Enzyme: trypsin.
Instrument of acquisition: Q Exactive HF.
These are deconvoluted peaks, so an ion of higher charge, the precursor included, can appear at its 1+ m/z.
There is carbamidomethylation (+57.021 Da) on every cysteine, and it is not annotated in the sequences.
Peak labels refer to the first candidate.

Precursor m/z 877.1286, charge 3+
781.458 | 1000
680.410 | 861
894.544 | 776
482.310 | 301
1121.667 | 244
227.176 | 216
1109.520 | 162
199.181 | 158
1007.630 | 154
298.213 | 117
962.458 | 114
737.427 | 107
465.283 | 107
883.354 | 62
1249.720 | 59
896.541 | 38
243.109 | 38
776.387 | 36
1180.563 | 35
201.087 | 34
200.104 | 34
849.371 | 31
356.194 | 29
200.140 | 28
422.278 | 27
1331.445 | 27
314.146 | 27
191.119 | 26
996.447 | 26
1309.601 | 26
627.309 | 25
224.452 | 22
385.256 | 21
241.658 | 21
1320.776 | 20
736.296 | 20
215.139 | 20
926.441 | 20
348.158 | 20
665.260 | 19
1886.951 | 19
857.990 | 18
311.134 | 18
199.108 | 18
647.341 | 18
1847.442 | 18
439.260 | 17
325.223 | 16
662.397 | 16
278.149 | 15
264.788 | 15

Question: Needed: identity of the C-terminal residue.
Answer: Arginine, R.

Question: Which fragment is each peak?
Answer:
mz,ion
199.108,int TP
199.181,a2
200.104,int AQ
201.087,int AE
215.139,int IT
227.176,b2
241.658,y4 2+
243.109,int QN
298.213,b3
314.146,int AQN
348.158,int FAE
356.194,int QNL
385.256,y3
439.260,y8-NH3 2+
465.283,y4-NH3
482.310,y4
647.341,b6
662.397,y6-H2O
680.410,y6
776.387,b7
781.458,y7
894.544,y8
962.458,b8
1007.630,y9
1109.520,b9
1121.667,y10
1180.563,b10
1249.720,y11
1309.601,b11
1320.776,y12

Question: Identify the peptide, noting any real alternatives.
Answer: ILAFSDEWFAEAQNLITPTPPIR [high]

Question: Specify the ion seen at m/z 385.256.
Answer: Peak m/z 385.256 -> y3: the last 3 residues (PIR), charge 1+.

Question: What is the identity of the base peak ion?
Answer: The signal at m/z 781.458 corresponds to y7, namely the last 7 residues (TPTPPIR), charge 1+.

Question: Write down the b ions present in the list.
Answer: b2, b3, b6, b7, b8, b9, b10 and b11.

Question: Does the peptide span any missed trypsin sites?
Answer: Missed cleavages: none.